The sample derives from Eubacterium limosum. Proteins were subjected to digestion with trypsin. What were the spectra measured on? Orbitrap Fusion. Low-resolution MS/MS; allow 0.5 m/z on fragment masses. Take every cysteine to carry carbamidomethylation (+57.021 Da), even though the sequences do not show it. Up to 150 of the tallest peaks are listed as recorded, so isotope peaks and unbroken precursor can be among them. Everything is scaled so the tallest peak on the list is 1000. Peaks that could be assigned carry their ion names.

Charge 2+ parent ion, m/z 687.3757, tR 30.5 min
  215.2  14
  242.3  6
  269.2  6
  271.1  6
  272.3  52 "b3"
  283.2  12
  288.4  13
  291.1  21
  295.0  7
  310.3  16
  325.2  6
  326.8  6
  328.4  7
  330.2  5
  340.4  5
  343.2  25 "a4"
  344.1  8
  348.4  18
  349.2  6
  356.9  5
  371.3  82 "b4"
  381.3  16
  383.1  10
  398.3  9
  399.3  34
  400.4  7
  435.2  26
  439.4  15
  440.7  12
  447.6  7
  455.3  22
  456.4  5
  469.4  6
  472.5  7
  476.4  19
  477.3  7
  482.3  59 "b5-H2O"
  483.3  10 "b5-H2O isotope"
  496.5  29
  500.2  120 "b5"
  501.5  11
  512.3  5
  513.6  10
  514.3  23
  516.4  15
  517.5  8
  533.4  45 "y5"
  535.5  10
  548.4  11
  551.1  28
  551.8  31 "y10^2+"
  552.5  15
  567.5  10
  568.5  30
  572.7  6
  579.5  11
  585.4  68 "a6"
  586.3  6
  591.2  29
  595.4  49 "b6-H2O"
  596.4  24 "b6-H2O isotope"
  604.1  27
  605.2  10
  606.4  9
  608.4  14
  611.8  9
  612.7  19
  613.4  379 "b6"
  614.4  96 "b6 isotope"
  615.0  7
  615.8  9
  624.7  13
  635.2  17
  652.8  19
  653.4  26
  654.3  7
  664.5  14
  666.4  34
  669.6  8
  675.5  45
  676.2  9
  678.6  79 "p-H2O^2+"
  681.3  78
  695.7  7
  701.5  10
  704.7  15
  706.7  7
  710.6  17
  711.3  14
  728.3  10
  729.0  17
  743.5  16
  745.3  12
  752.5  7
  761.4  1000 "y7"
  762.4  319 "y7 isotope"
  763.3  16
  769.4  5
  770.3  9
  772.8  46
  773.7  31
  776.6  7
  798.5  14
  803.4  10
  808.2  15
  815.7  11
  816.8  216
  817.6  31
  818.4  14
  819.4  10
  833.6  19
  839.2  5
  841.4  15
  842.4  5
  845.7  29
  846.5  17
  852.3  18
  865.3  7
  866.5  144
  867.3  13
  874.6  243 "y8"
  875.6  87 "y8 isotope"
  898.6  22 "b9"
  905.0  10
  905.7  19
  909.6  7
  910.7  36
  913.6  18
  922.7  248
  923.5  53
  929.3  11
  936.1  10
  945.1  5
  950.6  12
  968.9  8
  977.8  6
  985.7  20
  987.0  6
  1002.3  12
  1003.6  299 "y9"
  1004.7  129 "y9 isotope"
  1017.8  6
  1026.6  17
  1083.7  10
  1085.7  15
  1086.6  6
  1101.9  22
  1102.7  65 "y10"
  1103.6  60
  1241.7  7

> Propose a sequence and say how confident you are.
  TGLVEIPMGSTLR	99%